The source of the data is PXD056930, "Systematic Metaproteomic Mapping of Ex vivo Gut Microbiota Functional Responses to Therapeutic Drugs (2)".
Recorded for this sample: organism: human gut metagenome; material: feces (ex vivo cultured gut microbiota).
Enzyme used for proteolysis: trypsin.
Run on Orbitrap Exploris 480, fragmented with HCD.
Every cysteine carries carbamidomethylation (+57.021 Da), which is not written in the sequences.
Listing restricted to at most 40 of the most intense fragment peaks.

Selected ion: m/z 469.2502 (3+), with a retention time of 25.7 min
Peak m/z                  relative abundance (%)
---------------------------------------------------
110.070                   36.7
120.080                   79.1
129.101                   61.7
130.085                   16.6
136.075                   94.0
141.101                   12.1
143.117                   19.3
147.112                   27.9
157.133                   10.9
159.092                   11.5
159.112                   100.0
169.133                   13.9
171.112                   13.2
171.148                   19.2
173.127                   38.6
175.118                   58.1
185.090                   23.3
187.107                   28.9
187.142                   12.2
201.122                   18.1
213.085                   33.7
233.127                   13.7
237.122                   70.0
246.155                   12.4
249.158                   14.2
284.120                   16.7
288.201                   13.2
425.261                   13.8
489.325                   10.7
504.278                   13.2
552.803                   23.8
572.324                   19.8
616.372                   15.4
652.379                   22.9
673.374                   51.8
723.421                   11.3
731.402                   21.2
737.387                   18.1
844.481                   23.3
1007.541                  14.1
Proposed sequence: SVDPYLDKEALR
P(correct): 50%
Other candidates: SVDPYLDKEAIR (confidence 50%)
Leucine and isoleucine cannot be told apart here.
Annotation (first sequence):
m/z 159.112: a2
m/z 136.075: imm Y
m/z 175.118: y1
m/z 187.107: b2
m/z 552.803: y9(2+)
m/z 844.481: y7
m/z 731.402: y6
m/z 284.120: b3-H2O
m/z 616.372: y5
m/z 1007.541: y8
m/z 504.278: y8(2+)
m/z 288.201: y2